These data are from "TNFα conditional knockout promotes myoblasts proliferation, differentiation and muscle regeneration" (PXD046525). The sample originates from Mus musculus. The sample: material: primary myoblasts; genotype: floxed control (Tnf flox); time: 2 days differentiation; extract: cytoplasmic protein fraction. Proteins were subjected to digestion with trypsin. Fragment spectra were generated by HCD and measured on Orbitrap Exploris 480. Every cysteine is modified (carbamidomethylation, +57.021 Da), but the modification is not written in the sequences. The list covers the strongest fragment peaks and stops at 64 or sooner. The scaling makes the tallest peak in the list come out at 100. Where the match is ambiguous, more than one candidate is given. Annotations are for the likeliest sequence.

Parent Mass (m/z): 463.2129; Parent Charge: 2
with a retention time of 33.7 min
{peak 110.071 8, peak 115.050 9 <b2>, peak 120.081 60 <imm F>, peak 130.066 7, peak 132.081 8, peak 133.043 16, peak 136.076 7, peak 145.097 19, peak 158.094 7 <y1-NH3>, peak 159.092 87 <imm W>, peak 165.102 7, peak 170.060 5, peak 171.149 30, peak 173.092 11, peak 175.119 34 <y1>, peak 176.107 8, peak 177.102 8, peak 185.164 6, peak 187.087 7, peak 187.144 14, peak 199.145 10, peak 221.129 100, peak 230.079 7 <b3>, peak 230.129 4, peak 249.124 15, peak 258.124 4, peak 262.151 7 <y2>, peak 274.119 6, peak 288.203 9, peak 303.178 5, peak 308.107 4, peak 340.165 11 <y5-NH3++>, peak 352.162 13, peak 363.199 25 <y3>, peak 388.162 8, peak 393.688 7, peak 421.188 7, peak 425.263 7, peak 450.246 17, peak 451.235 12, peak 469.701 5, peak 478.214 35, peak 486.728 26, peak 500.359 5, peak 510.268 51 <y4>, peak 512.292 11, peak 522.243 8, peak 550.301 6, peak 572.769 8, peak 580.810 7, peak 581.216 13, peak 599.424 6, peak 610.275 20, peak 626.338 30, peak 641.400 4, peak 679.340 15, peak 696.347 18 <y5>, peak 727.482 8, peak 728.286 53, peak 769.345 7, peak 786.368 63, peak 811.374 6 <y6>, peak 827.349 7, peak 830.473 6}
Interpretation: GGDWFTSR
Match probability: 0.99
Other contenders: none
PTMs: none
Formula: C41H56N12O13
Theoretical neutral mass: 924.4090 Da
Precursor error: +2.4 ppm
Cleavages seen: 6 of 7
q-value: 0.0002
Protein match: Serine/threonine-protein phosphatase 2A 65 kDa regulatory subunit A alpha isoform (Ppp2r1a, Q76MZ3)
Position in protein: 137-144
Protein's organism: Mus musculus
Termini: one end was not made by the enzyme